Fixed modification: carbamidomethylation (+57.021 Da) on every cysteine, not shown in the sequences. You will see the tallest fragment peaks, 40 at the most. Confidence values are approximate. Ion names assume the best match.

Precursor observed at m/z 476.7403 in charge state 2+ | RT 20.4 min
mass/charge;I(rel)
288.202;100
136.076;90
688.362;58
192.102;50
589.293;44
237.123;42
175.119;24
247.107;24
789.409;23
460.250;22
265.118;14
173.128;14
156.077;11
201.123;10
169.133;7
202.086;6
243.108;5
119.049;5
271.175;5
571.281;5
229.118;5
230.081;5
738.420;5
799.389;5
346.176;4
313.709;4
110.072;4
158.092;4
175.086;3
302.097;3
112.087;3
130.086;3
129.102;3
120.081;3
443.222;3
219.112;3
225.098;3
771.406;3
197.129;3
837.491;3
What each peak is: imm R-NH3 at 112.087; imm Y at 136.076; y1-NH3 at 158.092; internal TV-CO at 173.128; y1 at 175.119; internal TV at 201.123; internal VE at 229.118; a2 at 237.123; b2-H2O at 247.107; b2 at 265.118; y2-NH3 at 271.175; y2 at 288.202; internal EGD at 302.097; b3-H2O at 346.176; y4-NH3 at 443.222; y4 at 460.250; y5-H2O at 571.281; y5 at 589.293; y6 at 688.362; y7 at 789.409
Likeliest peptide: YTVEGDLR - 99%
Modifications: none; Formula: C41H65N11O15; Calculated mass: 951.4662 Da; Precursor error: -0.1 ppm; Explained intensity: 79%; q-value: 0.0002; Neutral mass: 951.466 Da; Order not fixed by the main ion series: G5-D6

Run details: Proteins were digested with trypsin. MS2 spectra: HCD, acquired on Q Exactive.